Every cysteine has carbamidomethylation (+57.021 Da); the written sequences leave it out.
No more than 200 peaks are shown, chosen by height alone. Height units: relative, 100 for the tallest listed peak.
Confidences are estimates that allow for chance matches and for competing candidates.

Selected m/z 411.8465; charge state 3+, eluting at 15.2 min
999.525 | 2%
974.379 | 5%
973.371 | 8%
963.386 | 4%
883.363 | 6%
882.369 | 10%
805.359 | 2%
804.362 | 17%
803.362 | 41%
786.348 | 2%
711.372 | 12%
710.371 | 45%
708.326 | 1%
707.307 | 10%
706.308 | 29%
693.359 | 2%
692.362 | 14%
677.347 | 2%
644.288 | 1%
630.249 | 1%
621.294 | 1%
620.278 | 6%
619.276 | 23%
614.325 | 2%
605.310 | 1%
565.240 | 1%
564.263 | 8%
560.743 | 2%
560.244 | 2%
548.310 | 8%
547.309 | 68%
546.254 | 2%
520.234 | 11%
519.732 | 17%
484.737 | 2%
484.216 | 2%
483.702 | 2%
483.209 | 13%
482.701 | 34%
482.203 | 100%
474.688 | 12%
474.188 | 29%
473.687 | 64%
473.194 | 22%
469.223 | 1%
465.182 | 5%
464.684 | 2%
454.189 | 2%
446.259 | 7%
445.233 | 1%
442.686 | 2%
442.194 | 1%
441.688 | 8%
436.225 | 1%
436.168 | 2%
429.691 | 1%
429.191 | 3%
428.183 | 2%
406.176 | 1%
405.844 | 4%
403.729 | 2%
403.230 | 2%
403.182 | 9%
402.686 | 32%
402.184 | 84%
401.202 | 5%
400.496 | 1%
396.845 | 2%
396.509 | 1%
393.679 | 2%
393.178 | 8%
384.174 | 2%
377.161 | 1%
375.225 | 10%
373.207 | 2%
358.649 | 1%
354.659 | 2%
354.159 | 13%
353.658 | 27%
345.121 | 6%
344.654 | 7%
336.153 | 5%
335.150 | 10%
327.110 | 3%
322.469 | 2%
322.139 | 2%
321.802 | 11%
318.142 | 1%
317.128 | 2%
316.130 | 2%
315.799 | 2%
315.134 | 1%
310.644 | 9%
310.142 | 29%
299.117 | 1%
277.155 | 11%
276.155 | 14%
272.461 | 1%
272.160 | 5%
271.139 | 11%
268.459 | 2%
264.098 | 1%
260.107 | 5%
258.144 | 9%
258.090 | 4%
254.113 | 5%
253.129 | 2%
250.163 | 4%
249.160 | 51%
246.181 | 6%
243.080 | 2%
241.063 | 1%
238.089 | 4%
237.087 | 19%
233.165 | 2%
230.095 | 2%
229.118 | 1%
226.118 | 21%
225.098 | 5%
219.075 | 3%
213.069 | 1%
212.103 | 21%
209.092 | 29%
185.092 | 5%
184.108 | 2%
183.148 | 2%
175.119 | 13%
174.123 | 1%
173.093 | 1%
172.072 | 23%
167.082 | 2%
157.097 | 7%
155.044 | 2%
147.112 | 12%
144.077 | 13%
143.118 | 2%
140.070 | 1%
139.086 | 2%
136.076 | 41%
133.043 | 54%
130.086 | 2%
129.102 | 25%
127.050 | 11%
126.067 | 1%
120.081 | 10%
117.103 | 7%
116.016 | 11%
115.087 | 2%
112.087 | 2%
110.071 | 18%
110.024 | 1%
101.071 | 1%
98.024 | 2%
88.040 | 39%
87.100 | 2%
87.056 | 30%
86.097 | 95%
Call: NGVCPSHFCR (99%)
Chemical formula: C50H76N18O15S2
Theoretical neutral mass: 1232.5179 Da
Explained intensity: 53%
Cleavages seen: 8 of 9
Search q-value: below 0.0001
Protein's organism: Nezara viridula
Measured neutral mass: 1232.518 Da
Order not shown by the fragments: H7-F8
Matched peaks:
482.203,y7²⁺
402.184,y6²⁺
473.687,y7-NH3²⁺
133.043,C(cam) immonium
803.362,y6
482.701,y7²⁺+i
402.686,y6²⁺+i
87.056,a1
310.142,y4²⁺
706.308,y5
474.188,y7-NH3²⁺+i
353.658,y5²⁺
129.102,internal-GV-CO
172.072,b2
619.276,y4
473.194,y7-H2O²⁺
110.071,H immonium
804.362,y6+i
144.077,a2
354.159,y5²⁺+i
175.119,y1
474.688,y7-NH3²⁺+2i
321.802,y7³⁺
271.139,b3
335.150,y2
120.081,F immonium
707.307,y5+i
310.644,y4²⁺+i
393.178,y6-H2O²⁺
344.654,y5-H2O²⁺
157.097,internal-GV
620.278,y4+i
345.121,internal-CPS
336.153,y2+i
225.098,internal-SH
260.107,internal-VC
254.113,b3-NH3
185.092,internal-PS
258.090,internal-CP
963.386,y7
405.844,prec-H2O³⁺
327.110,internal-CPS-H2O
317.128,internal-GVC
322.139,y7³⁺+i
230.095,internal-CP-CO
393.679,y6-H2O²⁺+i
805.359,y6+2i
112.087,R-NH3 immonium
253.129,b3-H2O
167.082,internal-PS-H2O
354.659,y5²⁺+2i
560.244,y9²⁺
155.044,b2-NH3
469.223,internal-PSHF
406.176,prec-H2O³⁺+i
Probably mixed in: IYTAVEK (2+, m/z 412.23): y1 147.112, y2 276.155, b2 277.155, y3 375.225, y4 446.259, y5 547.309, b5 548.310, b6 677.347, y6 710.371

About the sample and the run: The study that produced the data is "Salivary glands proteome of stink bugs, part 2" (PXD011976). Sampled organism(s): Nezara viridula. Experimental condition: material: salivary glands; sex and stage: mature female; extract: soluble protein extract, trypsin digest. The proteins underwent trypsin digestion. Analysis was carried out on Q Exactive Plus.